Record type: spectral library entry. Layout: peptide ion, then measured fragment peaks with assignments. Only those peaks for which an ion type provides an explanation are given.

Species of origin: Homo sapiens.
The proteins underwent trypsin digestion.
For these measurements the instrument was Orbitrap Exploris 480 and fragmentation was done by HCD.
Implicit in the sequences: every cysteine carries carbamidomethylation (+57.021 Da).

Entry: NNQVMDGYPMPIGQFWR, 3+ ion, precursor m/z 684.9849
136.075 -> 300 Imm-Y, 175.118 -> 22 y1, 183.149 -> 118 internal PI-CO, 201.105 -> 127 internal PM-CO, 211.144 -> 42 internal PI, 229.099 -> 90 internal PM
340.125 -> 27 b3-NH3, 357.150 -> 83 b3, 396.223 -> 19 internal PIGQ, 452.244 -> 350 y7++, 456.218 -> 76 b4, 508.268 -> 23 y3
566.291 -> 37 y9++, 570.231 -> 20 b5-NH3, 693.346 -> 288 y5, 742.277 -> 52 b7-NH3, 759.301 -> 84 b7, 806.429 -> 115 y6
886.456 -> 18 y7-NH3, 894.375 -> 54 a8, 903.481 -> 1000 y7, 905.343 -> 92 b8-NH3, 922.371 -> 171 b8, 1034.522 -> 75 y8
1131.577 -> 182 y9
Confidence in the match: high, 99%

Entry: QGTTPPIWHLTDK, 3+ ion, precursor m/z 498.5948
129.102 -> 129 y1-H2O, 130.085 -> 106 y1-NH3, 147.112 -> 222 y1, 159.091 -> 135 Imm-W, 370.170 -> 78 b4-H2O, 476.271 -> 108 y4
492.591 -> 302 parent-H2O+++, 505.275 -> 230 y8++, 553.802 -> 1000 y9++, 613.327 -> 150 y5, 677.363 -> 85 b7-H2O, 799.402 -> 295 y6
912.487 -> 74 y7, 1009.538 -> 179 y8
Confidence in the match: high, 99%

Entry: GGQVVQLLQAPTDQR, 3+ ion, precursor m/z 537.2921
115.050 -> 136 b2, 175.119 -> 129 y1, 243.108 -> 290 b3, 303.175 -> 453 y2, 308.654 -> 255 y5++, 342.176 -> 147 b4
519.251 -> 157 y4, 616.302 -> 1000 y5, 682.384 -> 167 b7, 687.342 -> 477 y6, 798.376 -> 204 y7-NH3, 815.397 -> 308 y7
Confidence in the match: high, 99%

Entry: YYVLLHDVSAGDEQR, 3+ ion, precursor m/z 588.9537
110.071 -> 109 Imm-H, 136.075 -> 1000 Imm-Y, 175.118 -> 70 y1, 213.158 -> 60 internal VL, 235.142 -> 28 internal YV-CO, 251.150 -> 45 internal LH
253.091 -> 37 internal HD, 263.138 -> 58 internal YV, 299.138 -> 559 a2, 303.177 -> 63 y2, 327.132 -> 187 b2, 364.232 -> 28 internal LLH
366.176 -> 49 internal LHD, 376.222 -> 33 internal YVL, 432.219 -> 84 y3, 557.247 -> 364 y10++, 604.266 -> 200 y5, 613.788 -> 133 y11++
670.332 -> 119 y12++, 675.301 -> 119 y6, 719.864 -> 343 y13++, 762.335 -> 306 y7, 801.394 -> 166 y14++, 861.405 -> 161 y8
904.457 -> 34 b7, 976.430 -> 280 y9, 1113.487 -> 150 y10, 1226.563 -> 31 y11
Confidence in the match: high, 99%